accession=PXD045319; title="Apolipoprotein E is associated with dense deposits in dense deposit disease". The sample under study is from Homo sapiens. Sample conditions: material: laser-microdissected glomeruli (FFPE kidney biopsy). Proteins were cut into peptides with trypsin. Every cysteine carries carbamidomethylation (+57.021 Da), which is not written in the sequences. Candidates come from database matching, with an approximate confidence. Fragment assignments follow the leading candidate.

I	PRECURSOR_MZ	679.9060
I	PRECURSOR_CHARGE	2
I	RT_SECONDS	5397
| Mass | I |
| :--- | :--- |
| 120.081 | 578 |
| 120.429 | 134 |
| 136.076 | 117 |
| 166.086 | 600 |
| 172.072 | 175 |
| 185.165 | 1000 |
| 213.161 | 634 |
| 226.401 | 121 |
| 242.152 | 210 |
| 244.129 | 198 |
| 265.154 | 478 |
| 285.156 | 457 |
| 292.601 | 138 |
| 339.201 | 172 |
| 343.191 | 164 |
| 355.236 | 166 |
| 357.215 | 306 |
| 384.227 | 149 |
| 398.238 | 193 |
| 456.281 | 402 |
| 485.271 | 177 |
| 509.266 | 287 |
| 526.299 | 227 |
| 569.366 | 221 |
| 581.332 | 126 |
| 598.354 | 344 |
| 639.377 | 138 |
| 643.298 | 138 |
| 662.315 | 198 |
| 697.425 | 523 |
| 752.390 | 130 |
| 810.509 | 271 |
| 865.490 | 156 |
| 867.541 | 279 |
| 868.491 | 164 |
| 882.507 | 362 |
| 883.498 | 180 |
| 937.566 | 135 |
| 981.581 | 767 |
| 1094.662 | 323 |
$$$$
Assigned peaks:
ion	m/z
y1 +F	166.086
y2 +V	265.154
b2 +VI	213.161
b4 +SG	357.215
b5 +V	456.281
b6 +L	569.366
b7 +Q	697.425
b8 +L	810.509
b9 +G	867.541
b10 +N	981.581
b11 +I	1094.662
b4-H2O	339.201
a2	185.165
internal-GN	172.072
internal-LQ	242.152
internal-SGV	244.129
internal-LGN	285.156
internal-LQL	355.236
internal-GNIV	384.227
internal-GVLQ	398.238
immonium F	120.081
Call: VISGVLQLGNIVF
How sure: 99%
Could also be: none found
Modified residues: none; Chemical formula: C64H107N15O17; Precursor mass error: +0.4 ppm; Share of listed intensity explained: 70%; Backbone bonds with an ion: 10 of 12; Protein match: Myosin-9 (MYH9, P35579); Protein positions: 342-354; Taxon: Homo sapiens; Termini: one end was not made by the enzyme; Order taken from the database: V1-I2, S3-G4